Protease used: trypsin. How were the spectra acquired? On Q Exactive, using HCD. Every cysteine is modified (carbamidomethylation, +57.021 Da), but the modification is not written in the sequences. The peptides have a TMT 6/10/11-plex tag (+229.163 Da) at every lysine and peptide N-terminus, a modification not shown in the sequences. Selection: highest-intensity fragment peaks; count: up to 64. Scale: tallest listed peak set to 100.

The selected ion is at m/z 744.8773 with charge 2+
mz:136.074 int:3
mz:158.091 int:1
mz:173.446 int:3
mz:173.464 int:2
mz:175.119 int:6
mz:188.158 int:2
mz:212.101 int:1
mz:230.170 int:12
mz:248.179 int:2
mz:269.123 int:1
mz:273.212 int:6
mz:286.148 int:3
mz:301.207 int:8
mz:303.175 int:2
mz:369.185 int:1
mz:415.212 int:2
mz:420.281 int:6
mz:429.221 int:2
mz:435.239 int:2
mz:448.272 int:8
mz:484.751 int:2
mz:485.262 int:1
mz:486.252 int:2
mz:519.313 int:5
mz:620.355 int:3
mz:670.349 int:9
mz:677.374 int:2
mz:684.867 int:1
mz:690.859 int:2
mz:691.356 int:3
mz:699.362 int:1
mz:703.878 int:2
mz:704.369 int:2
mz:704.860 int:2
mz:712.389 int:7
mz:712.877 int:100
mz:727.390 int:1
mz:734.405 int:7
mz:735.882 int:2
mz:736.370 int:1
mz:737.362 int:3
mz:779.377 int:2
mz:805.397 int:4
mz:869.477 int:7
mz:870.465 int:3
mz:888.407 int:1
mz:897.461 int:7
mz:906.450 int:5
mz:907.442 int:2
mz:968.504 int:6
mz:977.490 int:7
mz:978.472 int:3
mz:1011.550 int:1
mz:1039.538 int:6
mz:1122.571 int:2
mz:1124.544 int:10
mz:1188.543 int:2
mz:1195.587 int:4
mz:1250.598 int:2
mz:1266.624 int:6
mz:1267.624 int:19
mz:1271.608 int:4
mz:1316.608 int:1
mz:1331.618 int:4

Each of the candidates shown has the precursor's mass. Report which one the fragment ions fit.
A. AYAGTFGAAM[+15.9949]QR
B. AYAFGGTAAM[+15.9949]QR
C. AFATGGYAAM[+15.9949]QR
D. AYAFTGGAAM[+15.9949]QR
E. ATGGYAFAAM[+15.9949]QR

Candidate C, AFATGGYAAM[+15.9949]QR. In terms of matched b and y ions, the counts are 7 for A, 7 for B, 12 for C, 7 for D and 7 for E.

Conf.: firm
Fragment matches:
mz,ion
712.877,precursor-CH4SO++
230.170,cleaved tag
1124.544,y11-CH4SO
301.207,b1
448.272,b2
734.405,b6
897.461,b7
968.504,b8
1039.538,b9
273.212,a1
420.281,a2
175.119,y1
519.313,b3
805.397,y8-CH4SO
286.148,y2-NH3
620.355,b4
136.074,immonium Y
303.175,y2
1188.543,y11
677.374,b5
1122.571,b10-CH4SO
735.882,precursor-H2O++
736.370,precursor-NH3++
158.091,y1-NH3